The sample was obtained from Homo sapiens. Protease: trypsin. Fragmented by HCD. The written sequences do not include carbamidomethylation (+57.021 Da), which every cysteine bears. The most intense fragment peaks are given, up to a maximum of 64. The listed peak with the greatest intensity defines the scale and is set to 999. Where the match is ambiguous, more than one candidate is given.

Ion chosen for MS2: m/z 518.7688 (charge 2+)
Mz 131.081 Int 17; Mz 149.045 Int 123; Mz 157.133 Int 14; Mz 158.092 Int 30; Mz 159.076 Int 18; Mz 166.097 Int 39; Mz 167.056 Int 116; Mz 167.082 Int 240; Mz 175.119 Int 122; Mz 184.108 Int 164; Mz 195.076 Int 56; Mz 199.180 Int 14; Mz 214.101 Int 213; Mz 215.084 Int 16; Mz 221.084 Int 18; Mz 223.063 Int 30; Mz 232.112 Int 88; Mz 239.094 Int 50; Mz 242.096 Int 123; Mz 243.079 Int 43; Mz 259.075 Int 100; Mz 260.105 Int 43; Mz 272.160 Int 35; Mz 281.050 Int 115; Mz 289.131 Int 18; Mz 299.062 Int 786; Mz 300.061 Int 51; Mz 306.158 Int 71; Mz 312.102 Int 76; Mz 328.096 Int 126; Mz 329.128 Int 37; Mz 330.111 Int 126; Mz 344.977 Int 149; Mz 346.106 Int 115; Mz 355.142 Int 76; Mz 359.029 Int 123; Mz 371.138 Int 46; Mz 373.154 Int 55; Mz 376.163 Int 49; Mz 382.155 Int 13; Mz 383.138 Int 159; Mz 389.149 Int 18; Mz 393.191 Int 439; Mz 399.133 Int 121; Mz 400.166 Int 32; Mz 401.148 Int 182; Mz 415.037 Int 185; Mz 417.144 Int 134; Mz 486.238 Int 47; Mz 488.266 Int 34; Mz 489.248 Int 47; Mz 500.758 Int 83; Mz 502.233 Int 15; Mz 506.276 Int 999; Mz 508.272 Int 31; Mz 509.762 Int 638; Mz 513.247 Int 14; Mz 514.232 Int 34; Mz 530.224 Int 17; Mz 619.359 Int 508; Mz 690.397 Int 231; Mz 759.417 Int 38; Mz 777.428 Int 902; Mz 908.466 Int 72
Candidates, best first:
#1 QMSAILSMR	very high, 99%
Modified residues: none
Calculated mass: 1035.5205 Da
Precursor mass error: +2.4 ppm
Explained intensity: 57%
Cleavages seen: 8 of 8
Ion assignments:
* 175.119 = y1
* 306.158 = y2
* 393.191 = y3
* 506.276 = y4
* 619.359 = y5
* 690.397 = y6
* 777.428 = y7
* 908.466 = y8
* 260.105 = b2
* 158.092 = y1-NH3
* 289.131 = y2-NH3
* 376.163 = y3-NH3
* 488.266 = y4-H2O
* 489.248 = y4-NH3
* 759.417 = y7-H2O
* 242.096 = b2-H2O
* 243.079 = b2-NH3
* 329.128 = b3-H2O
* 330.111 = b3-NH3
* 400.166 = b4-H2O
* 401.148 = b4-NH3
* 513.247 = b5-H2O
* 514.232 = b5-NH3
* 232.112 = a2
* 509.762 = parent-H2O++
* 131.081 = internal-SA-CO
* 159.076 = internal-SA
* 272.160 = internal-SAI